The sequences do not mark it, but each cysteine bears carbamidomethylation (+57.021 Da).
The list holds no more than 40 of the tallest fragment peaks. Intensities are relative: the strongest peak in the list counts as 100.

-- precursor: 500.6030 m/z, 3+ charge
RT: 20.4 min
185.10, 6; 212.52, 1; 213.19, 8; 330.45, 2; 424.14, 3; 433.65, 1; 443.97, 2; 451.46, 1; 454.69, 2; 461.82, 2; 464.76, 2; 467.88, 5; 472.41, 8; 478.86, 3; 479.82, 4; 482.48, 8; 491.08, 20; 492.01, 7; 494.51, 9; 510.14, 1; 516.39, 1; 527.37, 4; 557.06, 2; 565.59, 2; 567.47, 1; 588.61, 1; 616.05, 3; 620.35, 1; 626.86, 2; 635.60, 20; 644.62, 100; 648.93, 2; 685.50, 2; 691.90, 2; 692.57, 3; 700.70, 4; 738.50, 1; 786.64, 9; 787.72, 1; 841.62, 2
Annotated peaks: 644.62: y11²⁺, 635.60: y11-H2O²⁺, 494.51: precursor-H2O³⁺, 482.48: b5-NH3, 213.19: b2, 185.10: a2, 467.88: y12³⁺, 700.70: y12²⁺, 616.05: y10²⁺, 330.45: y5²⁺
What it could be: {"VLGTQQVDAHIYR": "99%"}
Modifications: none
Mass error: -1.4 ppm
Share of listed intensity explained: 64%
Bond coverage: 4 of 12
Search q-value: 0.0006
Precursor neutral mass: 1498.787 Da

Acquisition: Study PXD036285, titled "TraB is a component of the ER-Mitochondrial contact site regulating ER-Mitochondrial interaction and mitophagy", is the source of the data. The sample analysed here came from Arabidopsis thaliana. Sample details: material: cell suspension culture; strain: PSB-D. The protease here was trypsin. The peptides were measured on LTQ Orbitrap Velos. The fragment scans are low resolution (about ±0.5 m/z).